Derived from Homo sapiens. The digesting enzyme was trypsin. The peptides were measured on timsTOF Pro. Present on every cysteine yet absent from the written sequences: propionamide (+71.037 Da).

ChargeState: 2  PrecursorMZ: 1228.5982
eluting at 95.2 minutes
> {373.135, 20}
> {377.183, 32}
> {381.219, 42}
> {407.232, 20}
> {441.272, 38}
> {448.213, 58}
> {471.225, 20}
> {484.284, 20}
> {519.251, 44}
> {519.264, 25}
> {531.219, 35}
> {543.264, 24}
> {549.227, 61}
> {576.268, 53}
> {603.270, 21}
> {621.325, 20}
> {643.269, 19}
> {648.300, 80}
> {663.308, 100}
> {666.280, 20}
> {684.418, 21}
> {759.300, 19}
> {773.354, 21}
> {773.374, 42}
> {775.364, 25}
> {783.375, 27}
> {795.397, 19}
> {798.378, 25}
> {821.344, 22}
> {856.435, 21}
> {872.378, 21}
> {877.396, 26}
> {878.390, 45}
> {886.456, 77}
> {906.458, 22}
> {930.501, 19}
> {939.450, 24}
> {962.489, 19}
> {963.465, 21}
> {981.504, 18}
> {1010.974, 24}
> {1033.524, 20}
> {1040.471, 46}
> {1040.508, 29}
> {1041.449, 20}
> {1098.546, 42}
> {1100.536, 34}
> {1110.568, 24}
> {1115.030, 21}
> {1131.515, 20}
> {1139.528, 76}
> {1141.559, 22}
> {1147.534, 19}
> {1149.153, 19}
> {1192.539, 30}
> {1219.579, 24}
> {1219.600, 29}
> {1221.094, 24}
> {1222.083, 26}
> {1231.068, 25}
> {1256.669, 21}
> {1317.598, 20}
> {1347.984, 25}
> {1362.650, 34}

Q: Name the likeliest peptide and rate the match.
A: VASTEN(deam)GIIFGNIVYDVSGAASDR
Probability correct: 85%
Other possibilities: anything else (prob. 15%)

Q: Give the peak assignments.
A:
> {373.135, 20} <unassigned>
> {377.183, 32} <y3>
> {381.219, 42} <unassigned>
> {407.232, 20} <unassigned>
> {441.272, 38} <unassigned>
> {448.213, 58} <y4>
> {471.225, 20} <unassigned>
> {484.284, 20} <unassigned>
> {519.251, 44} <y5>
> {519.264, 25} <unassigned>
> {531.219, 35} <unassigned>
> {543.264, 24} <unassigned>
> {549.227, 61} <unassigned>
> {576.268, 53} <y6>
> {603.270, 21} <b6>
> {621.325, 20} <unassigned>
> {643.269, 19} <b7-17>
> {648.300, 80} <unassigned>
> {663.308, 100} <y7>
> {666.280, 20} <unassigned>
> {684.418, 21} <unassigned>
> {759.300, 19} <unassigned>
> {773.354, 21} <unassigned>
> {773.374, 42} <b8>
> {775.364, 25} <unassigned>
> {783.375, 27} <unassigned>
> {795.397, 19} <unassigned>
> {798.378, 25} <unassigned>
> {821.344, 22} <unassigned>
> {856.435, 21} <unassigned>
> {872.378, 21} <unassigned>
> {877.396, 26} <y9>
> {878.390, 45} <unassigned>
> {886.456, 77} <b9>
> {906.458, 22} <unassigned>
> {930.501, 19} <unassigned>
> {939.450, 24} <unassigned>
> {962.489, 19} <unassigned>
> {963.465, 21} <unassigned>
> {981.504, 18} <unassigned>
> {1010.974, 24} <unassigned>
> {1033.524, 20} <b10>
> {1040.471, 46} <y10>
> {1040.508, 29} <y20-18(2+)>
> {1041.449, 20} <unassigned>
> {1098.546, 42} <unassigned>
> {1100.536, 34} <unassigned>
> {1110.568, 24} <unassigned>
> {1115.030, 21} <unassigned>
> {1131.515, 20} <unassigned>
> {1139.528, 76} <y11>
> {1141.559, 22} <unassigned>
> {1147.534, 19} <unassigned>
> {1149.153, 19} <unassigned>
> {1192.539, 30} <unassigned>
> {1219.579, 24} <unassigned>
> {1219.600, 29} <p-18(2+)>
> {1221.094, 24} <unassigned>
> {1222.083, 26} <unassigned>
> {1231.068, 25} <unassigned>
> {1256.669, 21} <unassigned>
> {1317.598, 20} <unassigned>
> {1347.984, 25} <unassigned>
> {1362.650, 34} <unassigned>

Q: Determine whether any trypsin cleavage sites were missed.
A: No, none.